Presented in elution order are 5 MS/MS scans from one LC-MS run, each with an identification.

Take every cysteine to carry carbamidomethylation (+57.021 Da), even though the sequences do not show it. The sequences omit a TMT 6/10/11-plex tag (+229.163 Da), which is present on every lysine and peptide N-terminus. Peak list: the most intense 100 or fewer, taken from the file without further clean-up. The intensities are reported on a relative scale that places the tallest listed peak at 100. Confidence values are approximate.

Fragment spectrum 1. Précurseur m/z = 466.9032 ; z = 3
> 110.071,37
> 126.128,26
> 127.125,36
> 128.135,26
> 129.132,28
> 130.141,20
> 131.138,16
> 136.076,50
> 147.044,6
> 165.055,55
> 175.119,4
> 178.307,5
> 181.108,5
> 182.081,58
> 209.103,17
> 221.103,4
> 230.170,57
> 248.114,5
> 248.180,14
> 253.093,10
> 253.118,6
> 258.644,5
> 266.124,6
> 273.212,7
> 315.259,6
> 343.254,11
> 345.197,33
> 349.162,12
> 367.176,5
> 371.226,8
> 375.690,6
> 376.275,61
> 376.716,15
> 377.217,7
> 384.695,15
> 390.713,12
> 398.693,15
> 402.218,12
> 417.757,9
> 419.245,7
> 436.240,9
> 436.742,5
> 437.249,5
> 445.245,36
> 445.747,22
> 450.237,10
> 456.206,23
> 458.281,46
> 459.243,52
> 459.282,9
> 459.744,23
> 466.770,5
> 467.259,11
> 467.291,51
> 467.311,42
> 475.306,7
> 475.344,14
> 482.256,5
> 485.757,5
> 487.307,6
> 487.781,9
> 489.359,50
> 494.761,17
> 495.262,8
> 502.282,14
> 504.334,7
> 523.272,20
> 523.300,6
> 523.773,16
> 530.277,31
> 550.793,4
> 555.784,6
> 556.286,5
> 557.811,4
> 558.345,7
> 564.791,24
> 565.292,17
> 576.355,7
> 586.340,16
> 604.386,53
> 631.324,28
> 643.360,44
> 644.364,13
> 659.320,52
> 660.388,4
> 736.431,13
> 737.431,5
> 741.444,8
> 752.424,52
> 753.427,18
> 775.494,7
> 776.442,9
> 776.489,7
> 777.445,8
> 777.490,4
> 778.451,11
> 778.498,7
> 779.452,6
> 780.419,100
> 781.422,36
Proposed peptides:
- IDQGHHAGTAY 99%
Backbone bonds with an ion: 10 of 10; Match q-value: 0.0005; Precursor neutral mass: 1397.688 Da
Fragment annotation: b5+ = 780.419; y1+ = 182.081; tag ion = 230.170; a5+ = 752.424; b6++ = 459.243; Imm-Y = 136.076; b2+ = 458.281; b4+ = 643.360; Imm-H = 110.071; tag reporter = 127.125; b5+ M+1 = 781.422; tag reporter = 129.132; tag reporter = 128.135; tag reporter = 126.128; b9-H2O++ = 564.791; b6++ M+1 = 459.744; b8++ = 523.272; tag reporter = 130.141; a5+ M+1 = 753.427; b9-H2O++ M+1 = 565.292; b7++ = 494.761; b8++ M+1 = 523.773; tag reporter = 131.138; b3+ = 586.340; b4+ M+1 = 644.364; b5++ = 390.713; b1+ = 343.254; b6-H2O++ = 450.237; b2+ M+1 = 459.282; b7++ M+1 = 495.262; a3+ = 558.345; int. HAG = 266.124; y2+ = 253.118; a1+ = 315.259; b7-H2O++ = 485.757

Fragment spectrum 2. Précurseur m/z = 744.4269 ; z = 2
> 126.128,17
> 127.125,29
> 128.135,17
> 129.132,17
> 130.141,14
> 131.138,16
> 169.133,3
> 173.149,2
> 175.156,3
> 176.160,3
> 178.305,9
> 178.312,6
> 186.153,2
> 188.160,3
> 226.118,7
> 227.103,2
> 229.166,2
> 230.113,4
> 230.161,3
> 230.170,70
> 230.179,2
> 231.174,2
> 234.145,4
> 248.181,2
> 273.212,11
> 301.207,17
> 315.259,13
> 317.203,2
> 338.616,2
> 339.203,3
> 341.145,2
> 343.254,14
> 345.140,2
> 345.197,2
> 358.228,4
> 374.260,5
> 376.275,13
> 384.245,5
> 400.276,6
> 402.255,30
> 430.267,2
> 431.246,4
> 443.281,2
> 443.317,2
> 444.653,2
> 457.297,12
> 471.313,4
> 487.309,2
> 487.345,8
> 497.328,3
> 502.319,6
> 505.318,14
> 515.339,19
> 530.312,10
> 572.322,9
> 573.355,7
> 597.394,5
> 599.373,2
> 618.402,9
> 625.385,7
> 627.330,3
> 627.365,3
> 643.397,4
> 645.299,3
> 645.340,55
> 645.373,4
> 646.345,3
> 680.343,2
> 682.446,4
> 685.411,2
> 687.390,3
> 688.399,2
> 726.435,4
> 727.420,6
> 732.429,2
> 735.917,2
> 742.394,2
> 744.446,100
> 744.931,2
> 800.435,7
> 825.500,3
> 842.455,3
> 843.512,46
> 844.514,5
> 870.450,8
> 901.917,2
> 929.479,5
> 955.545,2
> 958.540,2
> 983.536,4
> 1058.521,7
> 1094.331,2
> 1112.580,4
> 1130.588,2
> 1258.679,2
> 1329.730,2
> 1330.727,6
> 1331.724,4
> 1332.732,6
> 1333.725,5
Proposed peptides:
- ATQDPQIEK 99%
Backbone bonds with an ion: 8 of 8; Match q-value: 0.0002; Precursor neutral mass: 1486.839 Da
Fragment annotation: tag ion = 230.170; b4+ = 645.340; y5+ = 843.512; b2+ = 402.255; tag reporter = 127.125; b1+ = 301.207; tag reporter = 128.135; tag reporter = 129.132; tag reporter = 126.128; tag reporter = 131.138; tag reporter = 130.141; y2+ = 505.318; y1+ = 376.275; a1+ = 273.212; b3+ = 530.312; y3+ = 618.402; b6+ = 870.450; int. PQ = 226.118; a3+ = 502.319; a2+ = 374.260; b2-H2O+ = 384.245; y5+ M+1 = 844.514; b8+ = 1112.580; b7+ = 983.536; int. TQ = 230.113; int. PQI = 339.203; b4+ M+1 = 646.345; y5-H2O+ = 825.500; b4-H2O+ = 627.330; a6+ = 842.455; tag ion M+1 = 231.174; y6+ = 958.540; y2-H2O+ = 487.309; int. TQD = 345.140; prec-NH3++ = 735.917; b5+ = 742.394; int. QDP = 341.145; a7+ = 955.545

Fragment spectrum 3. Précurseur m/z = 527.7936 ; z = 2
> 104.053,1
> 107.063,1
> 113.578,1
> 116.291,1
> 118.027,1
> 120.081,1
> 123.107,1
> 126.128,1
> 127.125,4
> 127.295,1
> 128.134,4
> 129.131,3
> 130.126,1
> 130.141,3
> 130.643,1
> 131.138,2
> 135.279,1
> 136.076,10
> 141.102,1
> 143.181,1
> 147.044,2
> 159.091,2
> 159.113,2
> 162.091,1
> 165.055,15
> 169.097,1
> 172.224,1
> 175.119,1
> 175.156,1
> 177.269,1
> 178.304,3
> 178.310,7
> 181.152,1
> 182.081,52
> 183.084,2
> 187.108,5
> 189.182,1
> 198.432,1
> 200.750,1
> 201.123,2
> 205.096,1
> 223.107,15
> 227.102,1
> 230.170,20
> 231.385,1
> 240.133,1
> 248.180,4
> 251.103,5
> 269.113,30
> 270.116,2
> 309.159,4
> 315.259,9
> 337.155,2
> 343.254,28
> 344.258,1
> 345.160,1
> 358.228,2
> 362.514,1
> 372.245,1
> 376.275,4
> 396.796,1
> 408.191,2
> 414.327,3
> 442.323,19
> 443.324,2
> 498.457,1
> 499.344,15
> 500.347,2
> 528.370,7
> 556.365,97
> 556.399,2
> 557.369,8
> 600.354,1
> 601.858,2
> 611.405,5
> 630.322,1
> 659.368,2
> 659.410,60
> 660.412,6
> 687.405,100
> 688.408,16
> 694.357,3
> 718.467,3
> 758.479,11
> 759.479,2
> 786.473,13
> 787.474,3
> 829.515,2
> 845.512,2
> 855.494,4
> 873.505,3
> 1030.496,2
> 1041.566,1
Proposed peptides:
- LVGGMVSY 99%
Backbone bonds with an ion: 7 of 7; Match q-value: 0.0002; Precursor neutral mass: 1053.573 Da
Fragment annotation: b5+ = 687.405; b4+ = 556.365; a5+ = 659.410; y1+ = 182.081; y2+ = 269.113; b1+ = 343.254; tag ion = 230.170; b2+ = 442.323; b5+ M+1 = 688.408; b3+ = 499.344; b6+ = 786.473; a6+ = 758.479; Imm-Y = 136.076; a1+ = 315.259; b4+ M+1 = 557.369; a4+ = 528.370; a5+ M+1 = 660.412; int. VS = 187.108; y2-H2O+ = 251.103; tag reporter = 128.134; tag reporter = 127.125; b7-H2O+ = 855.494; a2+ = 414.327; b7+ = 873.505; tag reporter = 130.141; tag reporter = 129.131; b6+ M+1 = 787.474; a7+ = 845.512; int. VS-CO = 159.113; y1+ M+1 = 183.084; tag reporter = 131.138; a6+ M+1 = 759.479; b3+ M+1 = 500.347; y2+ M+1 = 270.116; b2+ M+1 = 443.324; b1+ M+1 = 344.258; int. VS-H2O = 169.097; Imm-M = 104.053; int. VGGM = 345.160; tag reporter = 126.128

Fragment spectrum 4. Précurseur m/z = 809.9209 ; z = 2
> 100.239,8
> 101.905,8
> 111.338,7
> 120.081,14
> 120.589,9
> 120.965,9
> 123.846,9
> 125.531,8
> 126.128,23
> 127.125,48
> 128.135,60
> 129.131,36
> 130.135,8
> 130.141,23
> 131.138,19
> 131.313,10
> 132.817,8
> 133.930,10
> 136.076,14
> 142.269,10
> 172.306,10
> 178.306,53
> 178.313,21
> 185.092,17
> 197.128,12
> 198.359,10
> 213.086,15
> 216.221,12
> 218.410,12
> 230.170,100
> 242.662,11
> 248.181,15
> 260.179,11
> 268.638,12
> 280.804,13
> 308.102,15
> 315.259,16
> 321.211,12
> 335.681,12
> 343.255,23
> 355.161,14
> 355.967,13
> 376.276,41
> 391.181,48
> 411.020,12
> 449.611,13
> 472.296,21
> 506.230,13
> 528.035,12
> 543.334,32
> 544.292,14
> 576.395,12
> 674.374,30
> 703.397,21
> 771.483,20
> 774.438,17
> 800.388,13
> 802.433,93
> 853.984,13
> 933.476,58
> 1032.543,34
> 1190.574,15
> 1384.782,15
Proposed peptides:
- IEAMQMVPVPSST 99%
Backbone bonds with an ion: 8 of 12; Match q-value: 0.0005; Precursor neutral mass: 1617.827 Da
Fragment annotation: tag ion = 230.170; b5+ = 802.433; tag reporter = 128.135; b6+ = 933.476; tag reporter = 127.125; y4+ = 391.181; tag reporter = 129.131; b7+ = 1032.543; b3+ = 543.334; b4+ = 674.374; tag reporter = 130.141; tag reporter = 126.128; b1+ = 343.255; b2+ = 472.296; tag reporter = 131.138; a5+ = 774.438; a1+ = 315.259; tag reporter = 130.135

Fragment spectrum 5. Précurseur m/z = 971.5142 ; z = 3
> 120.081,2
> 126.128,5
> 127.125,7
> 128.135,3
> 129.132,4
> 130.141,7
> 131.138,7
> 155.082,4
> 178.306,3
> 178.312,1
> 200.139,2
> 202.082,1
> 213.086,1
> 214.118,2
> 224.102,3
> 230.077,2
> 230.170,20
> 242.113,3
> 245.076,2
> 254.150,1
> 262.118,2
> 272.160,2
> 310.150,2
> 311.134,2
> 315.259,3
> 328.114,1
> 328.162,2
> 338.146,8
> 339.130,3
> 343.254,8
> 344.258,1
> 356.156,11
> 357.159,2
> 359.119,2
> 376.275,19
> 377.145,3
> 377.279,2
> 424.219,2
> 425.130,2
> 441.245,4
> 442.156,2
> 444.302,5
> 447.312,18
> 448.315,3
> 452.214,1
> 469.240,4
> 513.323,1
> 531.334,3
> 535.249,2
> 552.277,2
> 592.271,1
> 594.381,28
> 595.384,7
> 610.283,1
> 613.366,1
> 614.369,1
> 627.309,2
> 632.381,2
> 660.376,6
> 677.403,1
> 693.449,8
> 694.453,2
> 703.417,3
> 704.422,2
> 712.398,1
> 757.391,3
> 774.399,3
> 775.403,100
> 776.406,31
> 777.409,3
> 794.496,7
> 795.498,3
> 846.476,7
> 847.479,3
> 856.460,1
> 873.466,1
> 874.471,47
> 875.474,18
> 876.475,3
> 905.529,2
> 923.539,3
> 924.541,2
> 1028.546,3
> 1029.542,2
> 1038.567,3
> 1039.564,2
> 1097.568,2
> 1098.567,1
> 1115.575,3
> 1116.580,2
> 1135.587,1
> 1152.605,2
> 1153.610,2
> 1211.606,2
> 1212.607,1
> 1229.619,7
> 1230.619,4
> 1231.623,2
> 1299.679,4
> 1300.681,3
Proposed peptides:
- LTSEDVPGSNITGIFNDETVFAK 99%
Backbone bonds with an ion: 18 of 22; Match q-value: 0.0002; Precursor neutral mass: 2911.521 Da
Fragment annotation: b5+ = 775.403; b6+ = 874.471; b5+ M+1 = 776.406; y3+ = 594.381; tag ion = 230.170; y1+ = 376.275; y2+ = 447.312; b6+ M+1 = 875.474; int. PGSN = 356.156; b1+ = 343.254; y4+ = 693.449; a6+ = 846.476; y3+ M+1 = 595.384; tag reporter = 127.125; b10+ = 1229.619; tag reporter = 131.138; y5+ = 794.496; tag reporter = 130.141; b4+ = 660.376; tag reporter = 126.128; b2+ = 444.302; tag reporter = 129.132; y9+ = 1299.679; b10+ M+1 = 1230.619; int. PGSNI = 469.240; int. PG = 155.082; tag reporter = 128.135; b5+ M+2 = 777.409; int. PGS = 242.113; b8+ = 1028.546; b3+ = 531.334; int. PGS-H2O = 224.102; int. FND = 377.145; a6+ M+1 = 847.479; a1+ = 315.259; y2+ M+1 = 448.315; b6+ M+2 = 876.475; y5+ M+1 = 795.498; y6+ = 923.539; b9+ = 1115.575; y9+ M+1 = 1300.681; b5-H2O+ = 757.391; y7+ = 1038.567; y8+ = 1152.605; y1+ M+1 = 377.279; int. FN = 262.118; y4+ M+1 = 694.453; Imm-F = 120.081; y8+ M+1 = 1153.610; b10+ M+2 = 1231.623; int. ND = 230.077; y6-H2O+ = 905.529; int. PGSN M+1 = 357.159; y7+ M+1 = 1039.564; int. ITG = 272.160; int. NDE = 359.119; y6+ M+1 = 924.541; a4+ = 632.381; b8+ M+1 = 1029.542; b9-H2O+ = 1097.568; int. ED = 245.076; b9+ M+1 = 1116.580; b10-H2O+ = 1211.606; b9-H2O+ M+1 = 1098.567; int. VPG = 254.150; b10-H2O+ M+1 = 1212.607; b6-H2O+ = 856.460; b1+ M+1 = 344.258; int. SN = 202.082; b3-H2O+ = 513.323; y8-NH3+ = 1135.587

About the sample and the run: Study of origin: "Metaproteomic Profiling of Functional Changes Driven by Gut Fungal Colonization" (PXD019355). Species sampled: Mus musculus. Recorded for this sample: material: jejunal tissue. Cleavage enzyme: trypsin. Instrument: Orbitrap Fusion Lumos, HCD.